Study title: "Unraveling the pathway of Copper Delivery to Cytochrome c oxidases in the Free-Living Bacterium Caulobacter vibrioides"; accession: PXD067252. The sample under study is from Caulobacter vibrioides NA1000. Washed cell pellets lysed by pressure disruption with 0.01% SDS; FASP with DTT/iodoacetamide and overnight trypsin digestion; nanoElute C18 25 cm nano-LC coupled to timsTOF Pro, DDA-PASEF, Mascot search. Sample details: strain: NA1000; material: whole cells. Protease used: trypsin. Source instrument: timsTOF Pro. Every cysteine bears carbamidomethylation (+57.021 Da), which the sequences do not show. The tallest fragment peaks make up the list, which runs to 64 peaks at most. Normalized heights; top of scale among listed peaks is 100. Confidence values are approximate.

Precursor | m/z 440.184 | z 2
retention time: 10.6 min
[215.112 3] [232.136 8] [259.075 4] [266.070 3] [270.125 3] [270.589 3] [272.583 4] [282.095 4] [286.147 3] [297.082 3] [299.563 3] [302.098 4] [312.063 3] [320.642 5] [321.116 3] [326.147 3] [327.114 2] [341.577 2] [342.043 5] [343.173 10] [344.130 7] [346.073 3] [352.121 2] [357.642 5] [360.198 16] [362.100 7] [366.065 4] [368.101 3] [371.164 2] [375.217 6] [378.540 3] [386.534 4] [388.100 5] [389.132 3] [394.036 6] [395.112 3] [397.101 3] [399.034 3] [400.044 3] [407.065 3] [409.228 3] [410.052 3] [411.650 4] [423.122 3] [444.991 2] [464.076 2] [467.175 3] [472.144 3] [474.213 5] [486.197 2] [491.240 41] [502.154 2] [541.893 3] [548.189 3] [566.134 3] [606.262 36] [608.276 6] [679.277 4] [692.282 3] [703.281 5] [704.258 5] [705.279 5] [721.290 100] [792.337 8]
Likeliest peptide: SADDMQGR
Match confidence: confident, 99%
Theoretical neutral mass: 878.3552 Da
Backbone bonds with an ion: 5 of 7
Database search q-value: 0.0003
Protein: Aminopeptidase (CCNA_02588, A0A0H3CB14)
Measured neutral mass: 878.353 Da
Specificity: one end was not made by the enzyme
Order taken from the database: Q6-R8
Explained peaks:
[215.112 3](y2-17) [232.136 8](?) [259.075 4](?) [266.070 3](?) [270.125 3](?) [270.589 3](?) [272.583 4](?) [282.095 4](?) [286.147 3](?) [297.082 3](?) [299.563 3](?) [302.098 4](int(ADD)) [312.063 3](?) [320.642 5](?) [321.116 3](?) [326.147 3](?) [327.114 2](?) [341.577 2](?) [342.043 5](?) [343.173 10](y3-17) [344.130 7](?) [346.073 3](?) [352.121 2](?) [357.642 5](?) [360.198 16](y3) [362.100 7](int(DDM)) [366.065 4](?) [368.101 3](?) [371.164 2](?) [375.217 6](?) [378.540 3](?) [386.534 4](?) [388.100 5](?) [389.132 3](b4) [394.036 6](?) [395.112 3](?) [397.101 3](?) [399.034 3](?) [400.044 3](?) [407.065 3](?) [409.228 3](?) [410.052 3](?) [411.650 4](?) [423.122 3](?) [444.991 2](?) [464.076 2](?) [467.175 3](?) [472.144 3](?) [474.213 5](y4-17) [486.197 2](?) [491.240 41](y4) [502.154 2](b5-18) [541.893 3](?) [548.189 3](?) [566.134 3](?) [606.262 36](y5) [608.276 6](?) [679.277 4](?) [692.282 3](?) [703.281 5](y6-18) [704.258 5](y6-17) [705.279 5](?) [721.290 100](y6) [792.337 8](y7)